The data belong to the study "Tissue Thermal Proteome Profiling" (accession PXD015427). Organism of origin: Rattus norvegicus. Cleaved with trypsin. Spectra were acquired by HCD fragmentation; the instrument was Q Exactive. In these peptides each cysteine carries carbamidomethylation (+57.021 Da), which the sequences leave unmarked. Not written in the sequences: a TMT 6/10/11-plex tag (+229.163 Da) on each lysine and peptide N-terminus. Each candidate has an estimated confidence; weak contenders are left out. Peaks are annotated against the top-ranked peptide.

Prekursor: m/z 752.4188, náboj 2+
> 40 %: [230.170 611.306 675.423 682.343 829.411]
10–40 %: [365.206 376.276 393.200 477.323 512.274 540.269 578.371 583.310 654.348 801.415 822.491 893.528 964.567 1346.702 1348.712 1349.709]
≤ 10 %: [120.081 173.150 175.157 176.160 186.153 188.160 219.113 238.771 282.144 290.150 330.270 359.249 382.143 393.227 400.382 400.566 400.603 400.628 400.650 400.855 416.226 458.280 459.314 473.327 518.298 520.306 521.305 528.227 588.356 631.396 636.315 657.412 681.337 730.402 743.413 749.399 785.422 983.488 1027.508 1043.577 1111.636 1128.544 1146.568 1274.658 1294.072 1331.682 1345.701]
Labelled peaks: Imm-F (120.081) | FA internal (219.113) | intact tag (230.170) | FAA internal (290.150) | y1-NH3 (359.249) | a1 (365.206) | y1 (376.276) | b1 (393.200) | y2-H2O (459.314) | y2 (477.323) | a2 (512.274) | b2 (540.269) | y3 (578.371) | a3 (583.310) | b3 (611.306) | a4 (654.348) | y4-H2O (657.412) | y4 (675.423) | b4 (682.343) | prec-H2O²⁺ (743.413) | a5 (801.415) | y5 (822.491) | b5 (829.411) | y6 (893.528) | y7 (964.567) | b7 (1027.508) | y8 (1111.636)
Assignment: M(+31.99)FAAFPTTK (confidence 0.90)
Modifications: dioxidation on M1; Molecular formula: C64[13C]8H112N12[15N]2O18S; Calculated monoisotopic mass: 1502.8209 Da; Mass error: +1.4 ppm; Bond coverage: 8 of 8; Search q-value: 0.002; Neutral mass: 1502.823 Da; Order taken from the database: none